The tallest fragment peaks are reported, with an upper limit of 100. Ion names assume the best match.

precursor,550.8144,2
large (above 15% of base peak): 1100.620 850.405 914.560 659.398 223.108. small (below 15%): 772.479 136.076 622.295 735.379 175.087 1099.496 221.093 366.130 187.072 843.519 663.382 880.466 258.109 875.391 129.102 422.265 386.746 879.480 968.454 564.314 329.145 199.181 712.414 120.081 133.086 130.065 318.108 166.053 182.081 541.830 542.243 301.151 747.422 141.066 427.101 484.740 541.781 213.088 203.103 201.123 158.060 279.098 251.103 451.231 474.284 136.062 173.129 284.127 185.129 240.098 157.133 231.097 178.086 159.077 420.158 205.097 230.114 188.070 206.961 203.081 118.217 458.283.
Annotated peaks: 159.077 = a2, 187.072 = b2, 205.097 = y1, 230.114 = a3, 240.098 = b3-H2O, 258.109 = b3, 301.151 = a4, 329.145 = b4, 386.746 = y6^2, 422.265 = y7^2, 474.284 = y3, 659.398 = y5, 772.479 = y6, 843.519 = y7, 914.560 = y8, 1100.620 = prec
Candidates, best first: {"GEAALGKRLW": "secure, 99%"}
Elemental formula: C50H81N15O13 | Intensity explained: 48% | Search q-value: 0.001 | Organism: Homo sapiens | Observed mass: 1099.614 Da

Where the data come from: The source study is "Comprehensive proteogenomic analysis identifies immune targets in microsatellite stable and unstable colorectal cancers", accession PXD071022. Sample organism: Homo sapiens. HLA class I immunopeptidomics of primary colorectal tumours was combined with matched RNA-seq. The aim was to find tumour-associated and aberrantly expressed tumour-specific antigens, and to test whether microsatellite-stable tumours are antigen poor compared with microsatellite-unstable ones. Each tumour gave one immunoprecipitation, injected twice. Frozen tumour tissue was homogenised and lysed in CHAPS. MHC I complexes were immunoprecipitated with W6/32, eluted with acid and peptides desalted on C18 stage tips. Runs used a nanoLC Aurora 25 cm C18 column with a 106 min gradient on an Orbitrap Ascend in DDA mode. Recorded for this sample: material: primary tumor tissue (rectum); clinical group: rectum adenocarcinoma; extract: HLA class I peptides (W6/32 immunoprecipitation). The workflow contained no protease digestion step. For these measurements the instrument was Orbitrap Ascend.